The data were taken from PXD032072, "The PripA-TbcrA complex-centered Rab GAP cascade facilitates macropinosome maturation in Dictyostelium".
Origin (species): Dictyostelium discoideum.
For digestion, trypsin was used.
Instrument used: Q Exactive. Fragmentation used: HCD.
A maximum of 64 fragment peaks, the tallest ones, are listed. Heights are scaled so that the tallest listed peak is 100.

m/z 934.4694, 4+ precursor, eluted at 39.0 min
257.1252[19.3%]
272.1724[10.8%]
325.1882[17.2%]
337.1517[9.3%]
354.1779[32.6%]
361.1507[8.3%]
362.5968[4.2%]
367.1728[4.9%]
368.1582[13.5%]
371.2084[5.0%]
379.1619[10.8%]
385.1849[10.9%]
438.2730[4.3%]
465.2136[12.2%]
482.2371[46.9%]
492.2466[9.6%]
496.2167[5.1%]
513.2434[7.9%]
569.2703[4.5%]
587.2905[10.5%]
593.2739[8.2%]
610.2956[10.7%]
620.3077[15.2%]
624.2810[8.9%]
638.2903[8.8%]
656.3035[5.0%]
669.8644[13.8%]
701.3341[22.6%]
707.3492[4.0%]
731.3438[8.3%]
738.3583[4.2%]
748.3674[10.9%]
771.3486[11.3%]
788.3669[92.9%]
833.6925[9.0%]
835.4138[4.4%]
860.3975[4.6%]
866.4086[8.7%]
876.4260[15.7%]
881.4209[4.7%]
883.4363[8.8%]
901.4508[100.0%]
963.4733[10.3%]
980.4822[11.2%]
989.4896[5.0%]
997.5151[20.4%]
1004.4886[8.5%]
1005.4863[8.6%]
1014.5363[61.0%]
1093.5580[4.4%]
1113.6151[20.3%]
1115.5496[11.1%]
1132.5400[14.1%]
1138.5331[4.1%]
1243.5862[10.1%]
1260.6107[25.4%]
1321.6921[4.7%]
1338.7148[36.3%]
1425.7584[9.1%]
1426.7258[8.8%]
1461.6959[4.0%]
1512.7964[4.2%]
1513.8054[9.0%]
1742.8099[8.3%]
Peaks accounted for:
  272.1724 y2 +PR
  587.2905 y5 +NNS
  701.3341 y6 +N
  788.3669 y7 +S
  901.4508 y8 +I
  1014.5363 y9 +I
  1113.6151 y10 +V
  1338.7148 y12 +PQ
  669.8644 y12(2+)
  1425.7584 y13 +S
  1512.7964 y14 +S
  997.5151 y18(2+)
  379.1619 b3 +YSQ
  492.2466 b4 +L
  620.3077 b5 +Q
  748.3674 b6 +Q
  876.4260 b7 +Q
  1004.4886 b8 +Q
  1132.5400 b9 +Q
  1260.6107 b10 +Q
  771.3486 y7-NH3
  883.4363 y8-H2O
  1321.6921 y12-NH3
  361.1507 b3-H2O
  731.3438 b6-NH3
  1243.5862 b10-NH3
  257.1252 internal QQ
  325.1882 internal PQV
  354.1779 internal QQP
  385.1849 internal QQQ
  438.2730 internal PQVI
  482.2371 internal QQQP
  513.2434 internal QQQQ
  569.2703 internal PQQQS
  656.3035 internal PQQQSS
  707.3492 internal PQQQPQ
  1005.4863 b8 iso1
Hits:
1. YSQLQQQQQQPQQQPQQQSSPQVIISNNNSPR (0.99)
Mass error: +8.8 ppm; Bonds covered: 19 of 31; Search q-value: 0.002; Source protein: PH domain-containing protein DDB_G0275795 (DDB_G0275795, Q1ZXL0); Protein positions: 428-459; Observed mass: 3733.848 Da; Cleavage: one end was not made by the enzyme